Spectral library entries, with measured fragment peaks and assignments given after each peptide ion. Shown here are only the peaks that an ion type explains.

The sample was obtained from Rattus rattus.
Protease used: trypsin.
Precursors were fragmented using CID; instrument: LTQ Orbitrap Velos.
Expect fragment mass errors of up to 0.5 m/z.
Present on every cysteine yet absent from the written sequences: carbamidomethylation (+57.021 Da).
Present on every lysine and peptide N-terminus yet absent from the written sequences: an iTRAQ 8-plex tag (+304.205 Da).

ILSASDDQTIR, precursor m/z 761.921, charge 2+
BEGIN PEAKS
1105.59,10000 (y10)
1218.66,6660 (b9-NH3)
418.35,6626 (b1)
517.32,6133 (y4)
992.52,5518 (y9)
632.36,5244 (y5)
1106.59,4980 (y10 13C)
1006.59,3801 (b7)
1219.67,3601 (b9-NH3 13C)
891.58,3533 (b6)
905.50,2690 (y8)
531.35,2563 (b2)
993.54,2203 (y9 13C)
834.49,1847 (y7)
618.37,1312 (b3)
1007.61,1270 (b7 13C)
892.54,1174 (b6 13C)
390.37,1113 (a1)
518.39,1111 (y4 13C)
633.48,1069 (y5 13C)
600.42,991 (b3-H2O)
499.30,784 (y4-H2O)
689.51,775 (b4)
419.29,701 (b1 13C)
1087.61,695 (y10-H2O)
906.57,646 (y8 13C)
671.47,633 (b4-H2O)
835.58,626 (y7 13C)
974.56,536 (y9-H2O)
503.36,456 (a2)
532.42,414 (b2 13C)
873.65,348 (b6-H2O)
1217.62,335 (b9-H2O)
1235.62,334 (b9)
288.30,333 (y2)
1348.69,327 (b10)
1134.64,321 (b8)
615.39,319 (y5-NH3)
988.67,296 (b7-H2O)
389.42,296 (y3)
END PEAKS
Confidence: 99%